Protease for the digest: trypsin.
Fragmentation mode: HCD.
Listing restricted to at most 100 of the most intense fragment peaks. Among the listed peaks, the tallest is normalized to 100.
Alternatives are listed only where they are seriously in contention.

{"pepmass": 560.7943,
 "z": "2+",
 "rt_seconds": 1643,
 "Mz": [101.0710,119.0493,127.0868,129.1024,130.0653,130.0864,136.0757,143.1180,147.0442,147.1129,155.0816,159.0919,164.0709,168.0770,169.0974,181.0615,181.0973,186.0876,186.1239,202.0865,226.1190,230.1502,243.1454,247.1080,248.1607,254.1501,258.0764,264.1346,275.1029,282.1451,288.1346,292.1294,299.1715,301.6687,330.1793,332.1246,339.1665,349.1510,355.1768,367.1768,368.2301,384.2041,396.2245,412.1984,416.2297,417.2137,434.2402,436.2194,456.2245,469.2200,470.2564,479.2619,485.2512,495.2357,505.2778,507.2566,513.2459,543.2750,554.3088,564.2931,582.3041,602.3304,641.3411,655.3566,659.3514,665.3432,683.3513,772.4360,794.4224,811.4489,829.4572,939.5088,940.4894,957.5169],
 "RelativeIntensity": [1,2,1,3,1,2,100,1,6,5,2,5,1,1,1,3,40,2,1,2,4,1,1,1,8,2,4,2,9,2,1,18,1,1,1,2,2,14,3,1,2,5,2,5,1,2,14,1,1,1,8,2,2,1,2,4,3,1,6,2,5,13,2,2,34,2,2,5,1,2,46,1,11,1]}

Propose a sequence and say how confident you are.
YQGIGPAWTK - 99%

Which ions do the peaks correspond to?
101.0710 (imm Q) | 127.0868 (int. GP-CO) | 129.1024 (y1-H2O) | 130.0864 (y1-NH3) | 136.0757 (imm Y) | 147.1129 (y1) | 155.0816 (int. GP) | 159.0919 (imm W) | 169.0974 (int. PA) | 186.0876 (int. QG) | 226.1190 (int. GPA) | 230.1502 (y2-H2O) | 248.1607 (y2) | 264.1346 (a2) | 275.1029 (b2-NH3) | 288.1346 (int. WT) | 292.1294 (b2) | 299.1715 (int. QGI) | 301.6687 (y5²⁺) | 330.1793 (y6²⁺) | 332.1246 (b3-NH3) | 349.1510 (b3) | 355.1768 (int. PAW) | 412.1984 (int. GPAW) | 416.2297 (y3-H2O) | 417.2137 (y3-NH3) | 434.2402 (y3) | 456.2245 (int. PAWT) | 470.2564 (y9-H2O²⁺) | 479.2619 (y9²⁺) | 505.2778 (y4) | 602.3304 (y5) | 641.3411 (y6-H2O) | 659.3514 (y6) | 772.4360 (y7) | 811.4489 (y8-H2O) | 829.4572 (y8) | 939.5088 (y9-H2O) | 940.4894 (y9-NH3) | 957.5169 (y9)